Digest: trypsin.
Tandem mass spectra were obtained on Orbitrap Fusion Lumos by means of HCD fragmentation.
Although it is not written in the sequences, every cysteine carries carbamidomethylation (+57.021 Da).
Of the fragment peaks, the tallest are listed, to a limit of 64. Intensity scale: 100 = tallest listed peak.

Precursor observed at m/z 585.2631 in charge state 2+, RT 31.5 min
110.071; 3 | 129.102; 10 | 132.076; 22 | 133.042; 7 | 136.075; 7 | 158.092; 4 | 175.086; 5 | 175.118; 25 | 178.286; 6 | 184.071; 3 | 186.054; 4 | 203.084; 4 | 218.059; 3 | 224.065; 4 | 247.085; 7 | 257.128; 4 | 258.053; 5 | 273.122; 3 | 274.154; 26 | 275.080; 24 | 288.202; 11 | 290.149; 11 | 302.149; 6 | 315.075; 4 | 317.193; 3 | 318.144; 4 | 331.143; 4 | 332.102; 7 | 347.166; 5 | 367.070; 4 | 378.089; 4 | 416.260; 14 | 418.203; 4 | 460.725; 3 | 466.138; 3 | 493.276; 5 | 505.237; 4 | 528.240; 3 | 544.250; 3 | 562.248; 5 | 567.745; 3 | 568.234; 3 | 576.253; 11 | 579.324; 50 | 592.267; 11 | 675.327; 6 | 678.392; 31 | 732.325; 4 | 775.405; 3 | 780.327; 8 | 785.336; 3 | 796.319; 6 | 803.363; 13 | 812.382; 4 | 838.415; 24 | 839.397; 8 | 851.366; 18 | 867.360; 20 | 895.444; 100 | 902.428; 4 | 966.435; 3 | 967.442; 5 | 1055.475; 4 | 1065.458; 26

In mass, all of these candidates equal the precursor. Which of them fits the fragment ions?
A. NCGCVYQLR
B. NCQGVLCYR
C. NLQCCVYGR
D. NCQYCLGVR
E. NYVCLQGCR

A = NCGCVYQLR.

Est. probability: 0.99
Marked peaks: 895.444 -> y7 | 579.324 -> y4 | 678.392 -> y5 | 175.118 -> y1 | 275.080 -> b2 | 838.415 -> y6 | 416.260 -> y3 | 576.253 -> parent-H2O++ | 288.202 -> y2 | 136.075 -> imm. Y | 247.085 -> a2 | 133.042 -> imm. C(cam) | 332.102 -> b3 | 258.053 -> b2-NH3 | 158.092 -> y1-NH3 | 378.089 -> internal CGC | 315.075 -> b3-NH3 | 1055.475 -> y8 | 218.059 -> internal CG | 528.240 -> y8++